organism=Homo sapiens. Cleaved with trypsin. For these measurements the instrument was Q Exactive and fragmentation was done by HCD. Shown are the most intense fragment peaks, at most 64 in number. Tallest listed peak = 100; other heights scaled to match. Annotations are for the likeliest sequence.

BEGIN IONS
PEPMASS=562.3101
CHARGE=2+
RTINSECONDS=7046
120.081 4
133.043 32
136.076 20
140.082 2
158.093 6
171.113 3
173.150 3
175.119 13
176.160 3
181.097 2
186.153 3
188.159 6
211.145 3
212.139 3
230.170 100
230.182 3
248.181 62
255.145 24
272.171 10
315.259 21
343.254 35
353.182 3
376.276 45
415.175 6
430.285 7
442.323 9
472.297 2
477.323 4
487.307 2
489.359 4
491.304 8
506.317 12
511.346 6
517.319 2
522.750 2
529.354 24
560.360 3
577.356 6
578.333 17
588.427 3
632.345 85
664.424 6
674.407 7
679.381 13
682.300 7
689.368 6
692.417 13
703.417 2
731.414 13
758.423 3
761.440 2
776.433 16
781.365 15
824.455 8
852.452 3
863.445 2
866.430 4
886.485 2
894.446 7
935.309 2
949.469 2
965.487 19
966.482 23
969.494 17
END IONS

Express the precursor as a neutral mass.
1122.606 Da, found by subtracting 1.00728 from the m/z and multiplying the difference by 2.

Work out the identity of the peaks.
133.043 immonium C(cam) | 136.076 immonium Y | 158.093 y1-17 | 175.119 y1 | 230.170 intact tag | 255.145 y2-17 | 272.171 y2 | 315.259 a1 | 343.254 b1 | 415.175 y3-17 | 442.323 b2 | 511.346 b3-18 | 529.354 b3 | 664.424 a4 | 674.407 b4-18 | 682.300 y5 | 692.417 b4 | 781.365 y6 | 824.455 a5 | 852.452 b5

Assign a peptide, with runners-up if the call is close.
(tmt)-LVSYC(cam)PR, 99%